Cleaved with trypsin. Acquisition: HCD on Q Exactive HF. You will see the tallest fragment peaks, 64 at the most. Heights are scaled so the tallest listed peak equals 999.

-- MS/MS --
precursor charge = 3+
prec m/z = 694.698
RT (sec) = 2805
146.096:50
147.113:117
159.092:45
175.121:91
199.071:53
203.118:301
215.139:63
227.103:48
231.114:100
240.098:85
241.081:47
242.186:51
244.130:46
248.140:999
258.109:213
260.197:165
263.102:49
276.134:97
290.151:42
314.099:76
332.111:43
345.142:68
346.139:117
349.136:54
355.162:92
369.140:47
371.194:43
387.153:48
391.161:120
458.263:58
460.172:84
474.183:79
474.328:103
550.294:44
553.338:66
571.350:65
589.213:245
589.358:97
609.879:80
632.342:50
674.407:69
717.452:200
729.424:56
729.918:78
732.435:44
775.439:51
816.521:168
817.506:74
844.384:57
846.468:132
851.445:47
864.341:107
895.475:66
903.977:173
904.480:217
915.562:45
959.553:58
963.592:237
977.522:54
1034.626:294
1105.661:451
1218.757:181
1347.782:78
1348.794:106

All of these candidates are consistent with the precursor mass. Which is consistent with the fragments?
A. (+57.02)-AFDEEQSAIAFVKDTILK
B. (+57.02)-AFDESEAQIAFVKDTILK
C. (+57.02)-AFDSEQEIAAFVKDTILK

Option C, (+57.02)-AFDSEQEIAAFVKDTILK.

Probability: 85%
Peaks accounted for: 248.140 (a2) | 1105.661 (y10) | 1034.626 (y9) | 963.592 (y8) | 904.480 (y16^2 13C) | 258.109 (internal EQ) | 717.452 (y6) | 1218.757 (y11) | 903.977 (y16^2) | 816.521 (y7) | 260.197 (y2) | 846.468 (y15^2) | 391.161 (b3) | 147.113 (y1) | 864.341 (b7) | 1348.794 (y12 13C) | 474.328 (y4) | 276.134 (b2) | 589.358 (y5) | 240.098 (internal EQ-18) | 460.172 (internal DSEQ) | 609.879 (y11^2) | 474.183 (internal SEQE) | 1347.782 (y12) | 729.918 (y13-17^2) | 314.099 (internal DSE-18) | 674.407 (y12^2) | 345.142 (internal SEQ) | 895.475 (y16-17^2) | 553.338 (y10^2) | 571.350 (y5-18) | 215.139 (internal TI) | 458.263 (internal KDTI) | 729.424 (y13-18^2) | 977.522 (y17^2) | 242.186 (y2-18) | 263.102 (internal FD) | 387.153 (internal EQE) | 369.140 (internal EQE-18) | 244.130 (internal KD) | 371.194 (internal QEI) | 332.111 (internal DSE) | 290.151 (internal AAF)